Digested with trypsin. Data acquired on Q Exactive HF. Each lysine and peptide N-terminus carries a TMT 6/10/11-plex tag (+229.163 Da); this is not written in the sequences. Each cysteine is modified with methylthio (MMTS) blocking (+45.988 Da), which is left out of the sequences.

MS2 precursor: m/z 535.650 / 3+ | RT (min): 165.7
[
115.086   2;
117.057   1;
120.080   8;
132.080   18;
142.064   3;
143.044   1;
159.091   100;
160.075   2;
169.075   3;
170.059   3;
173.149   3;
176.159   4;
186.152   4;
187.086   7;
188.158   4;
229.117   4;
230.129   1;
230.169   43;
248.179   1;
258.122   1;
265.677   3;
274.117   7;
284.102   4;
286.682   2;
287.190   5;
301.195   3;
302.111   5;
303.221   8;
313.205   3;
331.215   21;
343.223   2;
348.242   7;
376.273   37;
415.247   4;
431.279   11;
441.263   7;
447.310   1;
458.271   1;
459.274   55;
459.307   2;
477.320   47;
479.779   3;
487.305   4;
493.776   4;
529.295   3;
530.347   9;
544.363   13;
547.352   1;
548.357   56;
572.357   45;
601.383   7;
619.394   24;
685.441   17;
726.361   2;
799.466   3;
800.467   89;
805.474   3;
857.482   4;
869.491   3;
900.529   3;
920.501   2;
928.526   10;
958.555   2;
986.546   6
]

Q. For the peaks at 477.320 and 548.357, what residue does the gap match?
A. The step is 71.037; alanine (A) has residue mass 71.037 and matches it.

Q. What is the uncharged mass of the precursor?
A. Neutral mass = 3 × (m/z − 1.00728) = 1603.928 Da.

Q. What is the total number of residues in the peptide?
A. Its length is 10 residues.

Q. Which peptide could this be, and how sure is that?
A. TQILDWAATK
Posterior probability: 0.99

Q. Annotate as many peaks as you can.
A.
y_1: 376.273
y_2: 477.320
y_3: 548.357
y_4: 619.394
y_5: 805.474
y_6: 920.501
b_1: 331.215
b_2: 459.274
b_3: 572.357
b_4: 685.441
b_5: 800.467
b_6: 986.546
y_2-H2O: 459.307
y_3-H2O: 530.347
y_3-H2O²⁺: 265.677
y_4-H2O: 601.383
y_4-H2O²⁺: 301.195
b_2-H2O: 441.263
a_1: 303.221
a_2: 431.279
a_3: 544.363
a_6: 958.555
internal-LD: 229.117
internal-WA-CO: 230.129
internal-WA: 258.122
internal-DW-CO: 274.117
internal-DW: 302.111
immonium W: 159.091
intact tag: 230.169

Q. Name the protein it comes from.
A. Endoglin (Eng, A0ABK0LGP3, Rattus norvegicus), residues 292 to 301.

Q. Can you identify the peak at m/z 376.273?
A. Ion: y_1. m/z: 376.273. Corresponds to the last residue (K), charge 1+.

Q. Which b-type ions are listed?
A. b1, b2, b3, b4, b5 and b6.

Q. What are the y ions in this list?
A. y1, y2, y3, y4, y5 and y6.